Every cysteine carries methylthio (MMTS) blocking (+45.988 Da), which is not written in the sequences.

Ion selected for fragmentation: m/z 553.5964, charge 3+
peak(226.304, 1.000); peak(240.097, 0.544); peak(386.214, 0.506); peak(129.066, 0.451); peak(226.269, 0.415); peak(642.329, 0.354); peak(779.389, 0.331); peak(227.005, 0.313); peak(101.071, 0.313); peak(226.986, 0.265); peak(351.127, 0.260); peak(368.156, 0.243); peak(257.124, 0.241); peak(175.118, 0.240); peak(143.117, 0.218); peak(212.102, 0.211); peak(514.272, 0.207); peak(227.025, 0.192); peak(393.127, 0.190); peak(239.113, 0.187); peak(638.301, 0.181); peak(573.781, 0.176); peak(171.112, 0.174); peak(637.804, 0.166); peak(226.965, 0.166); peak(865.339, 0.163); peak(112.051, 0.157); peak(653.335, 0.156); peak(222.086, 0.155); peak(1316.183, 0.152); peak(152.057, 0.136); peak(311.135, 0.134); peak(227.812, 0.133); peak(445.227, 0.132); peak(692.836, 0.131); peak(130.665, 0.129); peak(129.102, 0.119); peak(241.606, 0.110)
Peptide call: (pyro)-QQQQQQQHQQPNR
Assignment confidence: 0.99
Next best: none close
Calculated monoisotopic mass: 1657.7669 Da
Precursor mass error: +0.3 ppm
Matched intensity: 40%
From protein: GRB10-interacting GYF protein 2 (GIGYF2, Q6Y7W6)
Species: Homo sapiens
Measured neutral mass: 1657.767 Da
What each peak is:
- imm. Q, 101.07
- y1, 175.12
- a2, 212.10
- b2-H2O, 222.09
- b2, 240.10
- b3-NH3, 351.13
- b3, 368.16
- y3, 386.21
- y4, 514.27
- y10-NH3++, 637.80
- y10-NH3++ 13C, 638.30
- y5, 642.33
- y6, 779.39

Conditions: The sample was obtained from Homo sapiens. Cleavage enzyme: trypsin. Acquisition instrument: Q Exactive HF-X.